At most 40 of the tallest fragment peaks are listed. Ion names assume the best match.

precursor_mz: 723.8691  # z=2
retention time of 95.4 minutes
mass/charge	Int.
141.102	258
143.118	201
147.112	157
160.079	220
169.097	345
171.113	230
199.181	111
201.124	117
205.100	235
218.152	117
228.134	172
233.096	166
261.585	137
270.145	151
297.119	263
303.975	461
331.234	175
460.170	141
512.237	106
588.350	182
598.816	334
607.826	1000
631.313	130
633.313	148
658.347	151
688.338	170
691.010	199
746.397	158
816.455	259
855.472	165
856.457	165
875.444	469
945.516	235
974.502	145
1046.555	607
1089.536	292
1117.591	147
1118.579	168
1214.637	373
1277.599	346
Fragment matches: 141.102 [internal PA-CO]; 147.112 [y1]; 169.097 [internal PA]; 201.124 [y2-NH3]; 205.100 [a2]; 218.152 [y2]; 233.096 [b2]; 270.145 [internal TPA]; 331.234 [y3]; 588.350 [y5]; 598.816 [y11-H2O^2+]; 607.826 [y11^2+]; 658.347 [y12^2+]; 816.455 [y7]; 945.516 [y8]; 1046.555 [y9]; 1117.591 [y10]; 1214.637 [y11]
Putative peptide: MTPATELDAWLAK, probability 0.99
Precursor error: +0.8 ppm
Matched intensity: 52%
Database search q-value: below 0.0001
Taxon: Bos taurus
Order not fixed by the main ion series: L7-D8, A9-W10
Probable co-eluting peptide: VAGMDVELTVEER (2+), giving 171.113 [b2]; 228.134 [b3]; 875.444 [y7]; 1089.536 [y9]; 1277.599 [y11]

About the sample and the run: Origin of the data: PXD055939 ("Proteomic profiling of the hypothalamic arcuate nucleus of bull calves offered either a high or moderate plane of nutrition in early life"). organism=Bos taurus. Tissue homogenised with beads, protein extracted and digested with the PreOmics iST kit; peptides in 3% acetonitrile/0.1% formic acid analysed by label-free nanoLC-MS/MS on an M-Class UPLC coupled to a Q Exactive HF-X; MaxQuant/Andromeda search. Sample conditions: material: hypothalamic arcuate nucleus. Proteins were proteolysed with trypsin. The fragments were produced by HCD.